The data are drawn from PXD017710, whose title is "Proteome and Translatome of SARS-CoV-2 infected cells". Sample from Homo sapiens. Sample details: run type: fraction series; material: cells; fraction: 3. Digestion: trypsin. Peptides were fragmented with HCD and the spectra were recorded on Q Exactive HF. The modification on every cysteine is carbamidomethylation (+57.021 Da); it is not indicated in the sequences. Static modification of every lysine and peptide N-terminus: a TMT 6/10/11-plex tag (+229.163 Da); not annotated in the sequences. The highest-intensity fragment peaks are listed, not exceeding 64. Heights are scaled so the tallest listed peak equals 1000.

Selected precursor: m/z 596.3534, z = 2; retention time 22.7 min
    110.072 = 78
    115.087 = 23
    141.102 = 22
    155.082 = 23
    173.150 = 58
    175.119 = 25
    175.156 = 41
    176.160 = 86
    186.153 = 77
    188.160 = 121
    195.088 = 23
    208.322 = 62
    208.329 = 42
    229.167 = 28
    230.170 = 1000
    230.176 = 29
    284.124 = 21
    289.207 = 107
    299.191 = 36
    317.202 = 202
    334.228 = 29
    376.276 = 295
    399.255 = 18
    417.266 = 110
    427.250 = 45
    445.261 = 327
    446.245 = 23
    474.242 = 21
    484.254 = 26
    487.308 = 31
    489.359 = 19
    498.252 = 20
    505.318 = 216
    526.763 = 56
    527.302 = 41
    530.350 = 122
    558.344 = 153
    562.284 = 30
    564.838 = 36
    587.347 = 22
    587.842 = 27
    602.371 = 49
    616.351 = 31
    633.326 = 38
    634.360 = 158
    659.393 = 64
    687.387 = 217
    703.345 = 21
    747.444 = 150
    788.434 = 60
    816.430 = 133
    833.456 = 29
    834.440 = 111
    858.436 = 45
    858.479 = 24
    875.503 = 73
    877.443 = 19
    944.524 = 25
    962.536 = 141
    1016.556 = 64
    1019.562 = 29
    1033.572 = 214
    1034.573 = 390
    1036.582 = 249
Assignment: GSALEEK
Estimated probability: 55%
Next best: SGALEEK - 25%; something else - 20%
These differ by one swap of neighbours.
Precursor neutral mass: 1190.692 Da
Ions assigned, taking the likeliest candidate: cleaved tag at 230.170; b3 at 445.261; y1 at 376.276; b5 at 687.387; y2 at 505.318; y3 at 634.360; b4 at 558.344; y4 at 747.444; b6 at 816.430; a4 at 530.350; a3 at 417.266; a5 at 659.393; a6 at 788.434; b3-H2O at 427.250; y2-H2O at 487.308; y3-H2O at 616.351; parent-NH3²⁺ at 587.842; parent-H2O²⁺ at 587.347